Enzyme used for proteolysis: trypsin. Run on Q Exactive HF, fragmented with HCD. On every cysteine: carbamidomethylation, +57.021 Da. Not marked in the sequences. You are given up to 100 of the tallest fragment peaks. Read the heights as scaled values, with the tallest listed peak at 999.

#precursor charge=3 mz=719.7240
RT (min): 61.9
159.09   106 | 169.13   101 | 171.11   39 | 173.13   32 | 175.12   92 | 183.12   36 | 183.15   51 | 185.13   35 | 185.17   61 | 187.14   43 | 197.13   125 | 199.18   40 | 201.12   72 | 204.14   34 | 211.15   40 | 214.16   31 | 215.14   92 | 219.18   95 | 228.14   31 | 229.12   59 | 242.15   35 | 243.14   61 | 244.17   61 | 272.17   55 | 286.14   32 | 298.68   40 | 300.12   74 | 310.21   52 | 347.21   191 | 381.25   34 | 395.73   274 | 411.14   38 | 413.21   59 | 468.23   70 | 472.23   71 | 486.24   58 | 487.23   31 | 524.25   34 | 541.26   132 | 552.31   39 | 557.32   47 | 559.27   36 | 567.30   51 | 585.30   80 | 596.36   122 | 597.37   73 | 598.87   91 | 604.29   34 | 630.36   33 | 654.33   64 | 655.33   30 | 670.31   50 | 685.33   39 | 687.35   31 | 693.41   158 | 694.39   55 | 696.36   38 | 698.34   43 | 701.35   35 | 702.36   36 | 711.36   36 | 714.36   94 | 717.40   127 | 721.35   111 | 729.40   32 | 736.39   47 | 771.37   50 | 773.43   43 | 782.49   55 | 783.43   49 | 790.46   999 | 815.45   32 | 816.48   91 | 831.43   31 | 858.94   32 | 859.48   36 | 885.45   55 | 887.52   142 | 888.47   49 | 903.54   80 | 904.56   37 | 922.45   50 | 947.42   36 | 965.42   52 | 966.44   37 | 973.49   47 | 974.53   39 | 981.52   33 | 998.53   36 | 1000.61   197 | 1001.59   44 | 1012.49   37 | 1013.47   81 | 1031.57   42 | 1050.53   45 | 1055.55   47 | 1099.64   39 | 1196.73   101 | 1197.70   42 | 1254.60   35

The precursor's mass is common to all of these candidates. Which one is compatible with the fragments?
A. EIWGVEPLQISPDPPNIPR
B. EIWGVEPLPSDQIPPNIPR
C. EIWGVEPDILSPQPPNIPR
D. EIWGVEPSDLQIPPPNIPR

Select D (EIWGVEPSDLQIPPPNIPR).

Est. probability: 99%
Annotation: 159.09 [Imm-W] | 175.12 [y1] | 215.14 [a2] | 243.14 [b2] | 272.17 [y2] | 286.14 [int GVE] | 298.68 [y5++] | 347.21 [y6++] | 395.73 [y7++] | 468.23 [b4-H2O] | 486.24 [b4] | 541.26 [int PSDLQ] | 567.30 [b5-H2O] | 585.30 [b5] | 596.36 [y5] | 630.36 [y11++] | 693.41 [y6] | 714.36 [b6] | 773.43 [y7-NH3] | 790.46 [y7] | 903.54 [y8] | 1013.47 [b9] | 1254.60 [b11]